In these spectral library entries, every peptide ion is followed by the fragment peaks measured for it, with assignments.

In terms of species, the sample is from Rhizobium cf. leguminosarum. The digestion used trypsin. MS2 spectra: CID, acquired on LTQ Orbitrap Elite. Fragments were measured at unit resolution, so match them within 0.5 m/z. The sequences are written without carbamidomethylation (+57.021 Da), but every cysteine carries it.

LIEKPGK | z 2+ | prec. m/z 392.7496
BEGIN PEAKS
558.19 : 100 (y5),
198.99 : 45 (a2),
559.21 : 26 (y5 iso1),
226.99 : 22 (b2),
540.19 : 15 (y5-H2O),
671.29 : 9 (y6),
429.13 : 8 (y4),
301.00 : 6 (y3),
541.19 : 5,
199.92 : 5,
336.07 : 4 (y6 2+),
656.33 : 4,
383.59 : 4 (precursor-H2O 2+),
672.35 : 3 (y6 iso1),
314.75 : 3,
336.52 : 2,
356.09 : 2 (b3),
430.18 : 2 (y4 iso1),
227.88 : 2,
384.02 : 2,
375.08 : 2,
480.19 : 2,
128.77 : 2,
239.92 : 1,
270.70 : 1,
383.23 : 1,
557.41 : 1,
302.08 : 1,
522.19 : 1,
638.33 : 1
END PEAKS
Assignment confidence: high

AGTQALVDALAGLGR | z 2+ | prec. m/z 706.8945
BEGIN PEAKS
871.45 : 100 (y9),
697.85 : 92 (precursor-H2O 2+),
772.35 : 80 (y8),
402.10 : 78 (y4),
984.54 : 76 (y10),
473.18 : 65 (y5),
606.76 : 62,
1011.57 : 47 (b11),
940.44 : 45 (b10),
430.14 : 41,
524.12 : 40 (b6-H2O),
1055.53 : 36 (y11),
657.33 : 34 (y7),
623.28 : 31 (b7-H2O),
641.28 : 30 (b7),
689.32 : 27,
993.54 : 24 (b11-H2O),
922.38 : 21 (b10-H2O),
542.19 : 20 (b6),
586.34 : 20 (y6),
1181.63 : 19 (b13),
1068.54 : 19 (b12),
231.91 : 18,
607.33 : 18,
872.54 : 16 (y9 iso1),
827.35 : 14 (b9),
633.78 : 13 (y13-H2O 2+),
1163.65 : 13 (b13-H2O),
773.21 : 13 (y8 iso1),
411.11 : 12 (b5-H2O),
429.02 : 12 (b5),
525.02 : 11 (b6-H2O iso1),
688.83 : 11,
1238.49 : 11 (b14),
756.29 : 11 (b8),
671.88 : 11,
592.25 : 10 (y12 2+),
985.61 : 9 (y10 iso1),
345.17 : 9 (y3),
507.15 : 9,
675.78 : 9,
431.14 : 8,
690.12 : 7,
679.18 : 7,
688.27 : 7,
642.11 : 7 (b7 iso1),
915.37 : 7,
902.30 : 7,
495.18 : 7,
412.09 : 6,
596.29 : 6,
583.43 : 6,
1056.55 : 6 (y11 iso1),
941.53 : 6,
1012.44 : 6 (b11 iso1),
692.82 : 6,
678.25 : 6,
697.43 : 6,
634.19 : 6,
447.09 : 5,
1050.46 : 5 (b12-H2O),
1181.05 : 5,
560.18 : 5,
941.27 : 5 (b10 iso1),
1220.66 : 5 (b14-H2O),
667.64 : 5,
340.07 : 5 (b4-H2O),
900.92 : 5,
474.16 : 5 (y5 iso1),
346.11 : 5,
642.78 : 5 (y13 2+),
756.68 : 5,
1115.64 : 5,
1238.05 : 5,
912.37 : 5,
1163.05 : 5,
680.69 : 5,
905.53 : 5,
1182.29 : 5,
587.19 : 5 (y6 iso1),
622.25 : 4,
601.12 : 4,
394.01 : 4,
738.41 : 4,
478.09 : 4,
662.13 : 4,
757.36 : 4,
692.36 : 4,
1182.64 : 4,
1164.45 : 4,
382.08 : 4,
967.59 : 4,
813.41 : 4,
624.22 : 4,
1002.27 : 4,
755.28 : 4,
664.33 : 4,
625.04 : 4,
1239.65 : 4 (b14 iso1),
920.37 : 4
END PEAKS
Assignment confidence: high

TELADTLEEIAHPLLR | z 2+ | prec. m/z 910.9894
BEGIN PEAKS
498.18 : 100 (y4),
635.33 : 78 (y5),
706.35 : 65 (y6),
1323.61 : 57 (b12),
948.39 : 37 (y8),
1077.55 : 37 (y9),
1115.11 : 34,
1324.62 : 33 (b12 iso1),
1078.51 : 29 (y9 iso1),
499.19 : 27 (y4 iso1),
819.49 : 26 (y7),
1190.58 : 25 (y10),
636.23 : 24 (y5 iso1),
835.34 : 19,
707.36 : 19 (y6 iso1),
795.86 : 18 (y14 2+),
796.35 : 18,
960.21 : 16,
1291.69 : 16 (y11),
949.47 : 14 (y8 iso1),
893.30 : 14,
1002.36 : 14 (b9),
646.32 : 14 (y11 2+),
873.28 : 13 (b8),
796.86 : 13,
984.44 : 13 (b9-H2O),
855.26 : 12 (b8-H2O),
889.19 : 12,
1066.12 : 12,
820.47 : 11 (y7 iso1),
1406.74 : 11 (y12),
1295.45 : 11,
1065.47 : 11,
1168.52 : 11 (b11-H2O),
1191.55 : 11 (y10 iso1),
740.41 : 10,
1186.48 : 10 (b11),
1296.55 : 10,
959.47 : 10,
811.59 : 10,
1169.40 : 10 (b11-H2O iso1),
901.73 : 9 (precursor-H2O 2+),
1116.40 : 9,
1003.39 : 9 (b9 iso1),
1097.39 : 9 (b10-H2O),
1187.53 : 9 (b11 iso1),
1646.80 : 9 (b15),
1079.56 : 9,
1216.82 : 8,
530.02 : 8 (b5),
892.88 : 8,
812.16 : 8,
1065.02 : 8,
818.75 : 8,
1202.05 : 8,
343.90 : 7,
985.00 : 7,
1332.86 : 7,
617.19 : 7,
1292.69 : 7 (y11 iso1),
1061.47 : 7,
763.35 : 7,
847.31 : 7,
637.25 : 7,
601.24 : 7,
1647.81 : 7 (b15 iso1),
690.26 : 7,
727.25 : 7 (b7-NH3),
836.21 : 6,
883.63 : 6,
772.19 : 6,
704.07 : 6,
1533.59 : 6 (b14),
1407.82 : 6 (y12 iso1),
1117.54 : 6,
1164.94 : 6,
496.24 : 6,
988.53 : 6,
474.34 : 6,
865.77 : 6,
1131.54 : 6,
744.28 : 6 (b7),
765.50 : 6,
1325.70 : 6,
1591.74 : 5,
271.89 : 5,
856.35 : 5,
598.26 : 5,
1293.58 : 5,
985.60 : 5,
926.45 : 5,
950.38 : 5,
708.32 : 5,
871.23 : 5,
1076.29 : 5,
745.37 : 5,
594.94 : 5,
1192.62 : 5,
1435.58 : 5,
1477.71 : 5 (y13)
END PEAKS
Assignment confidence: high

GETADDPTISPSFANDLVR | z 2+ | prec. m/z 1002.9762
BEGIN PEAKS
1105.45 : 100 (y10),
1018.39 : 48 (y9),
1106.39 : 36 (y10 iso1),
1416.65 : 36 (y13),
900.22 : 33 (b9),
987.27 : 19 (b10),
1019.37 : 18 (y9 iso1),
1417.62 : 14 (y13 iso1),
1218.54 : 12 (y11),
882.26 : 11 (b9-H2O),
969.28 : 8 (b10-H2O),
1531.71 : 6 (y14),
589.08 : 6 (b6),
708.64 : 6,
901.29 : 6 (b9 iso1),
921.37 : 6 (y8),
687.27 : 5 (y6),
1318.44 : 5 (b13),
883.18 : 5 (b9-H2O iso1),
571.11 : 5 (b6-H2O),
864.27 : 5,
988.37 : 5 (b10 iso1),
709.19 : 5,
985.33 : 4,
909.82 : 4 (y17 2+),
1300.44 : 4 (b13-H2O),
787.11 : 4 (b8),
834.29 : 4 (y7),
984.73 : 3,
1532.65 : 3 (y14 iso1),
1219.53 : 3 (y11 iso1),
1389.39 : 3 (b14),
970.42 : 3 (b10-H2O iso1),
1319.58 : 3,
984.42 : 3,
1831.63 : 3 (b18 iso1),
1830.79 : 3 (b18),
1087.43 : 3 (y10-H2O),
1281.97 : 3,
616.22 : 3 (y5),
766.26 : 3 (y14 2+),
951.42 : 3,
757.26 : 3 (y14-H2O 2+),
1088.45 : 2,
1281.49 : 2,
387.08 : 2 (y3),
696.08 : 2,
985.69 : 2,
769.28 : 2 (b8-H2O),
403.01 : 2,
958.37 : 2,
910.20 : 2,
714.20 : 2,
872.30 : 2 (a9),
670.13 : 2,
1320.55 : 2,
613.14 : 2,
1831.89 : 2,
1418.56 : 2,
700.09 : 2,
700.47 : 2,
702.19 : 2,
984.10 : 2,
1647.63 : 2,
1503.50 : 2,
899.53 : 2,
854.35 : 2,
739.19 : 2,
933.29 : 1,
502.23 : 1 (y4),
927.03 : 1,
699.76 : 1,
993.77 : 1,
993.37 : 1,
968.40 : 1,
852.42 : 1,
986.20 : 1,
1398.49 : 1,
1646.65 : 1,
676.19 : 1,
1107.39 : 1,
427.23 : 1,
967.99 : 1,
1189.21 : 1,
1171.54 : 1,
720.36 : 1,
384.84 : 1,
1020.04 : 1,
958.70 : 1,
1813.91 : 1,
1713.48 : 1,
664.08 : 1,
514.09 : 1,
856.39 : 1,
1619.68 : 1,
678.10 : 1,
959.20 : 1,
910.46 : 1,
553.07 : 1,
1618.40 : 1
END PEAKS
Assignment confidence: high